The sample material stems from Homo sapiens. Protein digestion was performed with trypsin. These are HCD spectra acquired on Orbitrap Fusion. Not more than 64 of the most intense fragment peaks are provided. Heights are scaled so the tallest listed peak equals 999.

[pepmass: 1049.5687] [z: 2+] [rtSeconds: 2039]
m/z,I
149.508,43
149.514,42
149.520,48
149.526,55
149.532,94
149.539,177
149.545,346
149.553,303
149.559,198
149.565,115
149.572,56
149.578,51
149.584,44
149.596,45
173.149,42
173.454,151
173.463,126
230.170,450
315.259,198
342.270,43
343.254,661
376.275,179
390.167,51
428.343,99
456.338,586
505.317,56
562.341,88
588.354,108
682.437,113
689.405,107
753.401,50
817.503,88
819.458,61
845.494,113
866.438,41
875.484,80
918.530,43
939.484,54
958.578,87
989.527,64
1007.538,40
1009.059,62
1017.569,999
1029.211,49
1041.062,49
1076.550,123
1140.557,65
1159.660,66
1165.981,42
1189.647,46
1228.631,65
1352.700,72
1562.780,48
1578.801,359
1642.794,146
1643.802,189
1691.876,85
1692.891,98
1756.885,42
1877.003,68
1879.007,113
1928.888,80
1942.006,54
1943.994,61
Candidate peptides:
  [TMT6plex]-ILPEYLSNWTM[Oxidation]EK[TMT6plex], almost certain
Modifications: a TMT 6/10/11-plex tag on the N-terminus, oxidation on M11 and a TMT 6/10/11-plex tag on K13; Chemical formula: C91[13C]8H154N18[15N]2O27S; Theoretical neutral mass: 2097.1222 Da; Precursor error: +0.3 ppm; Matched intensity: 65%; Backbone bonds with an ion: 9 of 12; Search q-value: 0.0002; Species: Homo sapiens; Neutral mass: 2097.123 Da
Peak identities:
y1: 376.28
y2: 505.32
y4: 753.40
y5: 939.48
y7: 1140.56
y11: 1642.79
b1: 343.25
b2: 456.34
b4: 682.44
b5: 845.49
b6: 958.58
b8: 1159.66
y3-CH4SO: 588.35
y4-CH4SO: 689.41
y5-CH4SO: 875.48
y6-CH4SO: 989.53
y7-CH4SO: 1076.55
y8-CH4SO: 1189.65
y9-CH4SO: 1352.70
y11-CH4SO: 1578.80
y12-CH4SO: 1691.88
a1: 315.26
a2: 428.34
a5: 817.50
precursor-CH4SO++: 1017.57
precursor-NH3++: 1041.06
internal PEY: 390.17
tag ion: 230.17
y11 13C: 1643.80
y12-CH4SO 13C: 1692.89